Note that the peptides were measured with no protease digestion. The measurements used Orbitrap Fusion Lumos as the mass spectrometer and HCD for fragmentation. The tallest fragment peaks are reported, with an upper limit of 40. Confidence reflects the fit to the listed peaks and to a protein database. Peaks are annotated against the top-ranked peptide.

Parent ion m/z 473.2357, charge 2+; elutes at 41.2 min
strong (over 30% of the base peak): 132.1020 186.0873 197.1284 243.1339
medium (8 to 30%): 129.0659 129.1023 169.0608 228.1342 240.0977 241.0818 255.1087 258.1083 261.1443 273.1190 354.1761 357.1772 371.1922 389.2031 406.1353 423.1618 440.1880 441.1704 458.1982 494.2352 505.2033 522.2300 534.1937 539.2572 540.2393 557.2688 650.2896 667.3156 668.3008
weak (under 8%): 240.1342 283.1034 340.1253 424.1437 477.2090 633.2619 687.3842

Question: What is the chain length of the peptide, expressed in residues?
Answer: 9 residues in total.

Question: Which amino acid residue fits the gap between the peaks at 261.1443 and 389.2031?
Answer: Observed 128.0588, residue mass 128.0586, matched to glutamine (Q).

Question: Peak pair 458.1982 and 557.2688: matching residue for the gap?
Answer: The gap equals 99.0706 and corresponds to valine (V), which has a residue mass of 99.0684.

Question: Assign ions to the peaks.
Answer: 132.1020 [y1 +I], 261.1443 [y2 +E], 389.2031 [y3 +Q], 186.0873 [b2 +GQ], 458.1982 [b5 +NGT], 557.2688 [b6 +V], 243.1339 [y2-H2O], 371.1922 [y3-H2O], 169.0608 [b2-NH3], 283.1034 [b3-NH3], 340.1253 [b4-NH3], 440.1880 [b5-H2O], 441.1704 [b5-NH3], 539.2572 [b6-H2O], 540.2393 [b6-NH3], 667.3156 [b7-H2O], 668.3008 [b7-NH3], 228.1342 [int VQ], 240.0977 [int QE-H2O], 255.1087 [int NGT-H2O], 258.1083 [int QE], 273.1190 [int NGT], 357.1772 [int VQE]

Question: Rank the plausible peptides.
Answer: GQNGTVQEI [secure]

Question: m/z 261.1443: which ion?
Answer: m/z 261.1443 is y2: the last 2 residues (EI), charge 1+.

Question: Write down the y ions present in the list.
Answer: y1, y2 and y3.

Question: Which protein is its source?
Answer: Far upstream element-binding protein 2 (KHSRP, Q92945), residues 230 to 238.